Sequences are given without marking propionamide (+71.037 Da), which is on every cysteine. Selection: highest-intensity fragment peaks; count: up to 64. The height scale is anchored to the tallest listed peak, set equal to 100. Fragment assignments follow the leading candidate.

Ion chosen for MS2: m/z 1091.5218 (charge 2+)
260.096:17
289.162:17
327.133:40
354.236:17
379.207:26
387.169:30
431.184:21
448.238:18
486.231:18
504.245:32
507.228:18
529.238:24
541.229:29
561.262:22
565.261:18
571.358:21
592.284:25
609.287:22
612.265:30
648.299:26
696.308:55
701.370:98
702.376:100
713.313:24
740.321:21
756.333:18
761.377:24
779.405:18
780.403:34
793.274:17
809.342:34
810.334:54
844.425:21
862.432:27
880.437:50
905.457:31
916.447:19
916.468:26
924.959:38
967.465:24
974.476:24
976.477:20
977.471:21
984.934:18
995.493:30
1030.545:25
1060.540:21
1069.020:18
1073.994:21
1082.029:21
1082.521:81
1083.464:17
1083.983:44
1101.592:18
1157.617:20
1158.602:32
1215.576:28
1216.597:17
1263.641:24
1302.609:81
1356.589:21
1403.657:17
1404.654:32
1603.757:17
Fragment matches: 379.207 = y3; 780.403 = y7; 995.493 = y9; 1215.576 = y11; 1302.609 = y12; 1403.657 = y13; 1603.757 = y15; 974.476 = y19++; 779.405 = b8; 880.437 = b9; 967.465 = b10; 977.471 = y9-H2O; 504.245 = b5-H2O; 561.262 = b6-H2O; 648.299 = b7-H2O; 761.377 = b8-H2O; 862.432 = b9-H2O; 1082.521 = precursor-H2O++
Possible identities:
- SFTSVGSITSGYSQSSQVFGR - 0.90
Modified residues: none; Elemental formula: C94H144N26O34; Error: -2.2 ppm; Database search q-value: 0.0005; Order not fixed by the main ion series: S1-F2, T3-G6, S7-I8, G11-Y12, S13-Q14, S15-V18, F19-R21

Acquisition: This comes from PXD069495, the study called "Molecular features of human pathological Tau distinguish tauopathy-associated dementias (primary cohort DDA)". organism=Homo sapiens. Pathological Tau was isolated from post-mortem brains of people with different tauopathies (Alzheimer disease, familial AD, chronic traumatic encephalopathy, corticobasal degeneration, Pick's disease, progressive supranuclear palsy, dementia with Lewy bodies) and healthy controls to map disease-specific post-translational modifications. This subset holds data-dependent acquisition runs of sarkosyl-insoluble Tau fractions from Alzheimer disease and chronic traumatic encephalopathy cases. The sample: material: cerebral cortex; clinical group: chronic traumatic encephalopathy; extract: sarkosyl-insoluble fraction. The digest was prepared with trypsin. For these measurements the instrument was timsTOF Pro.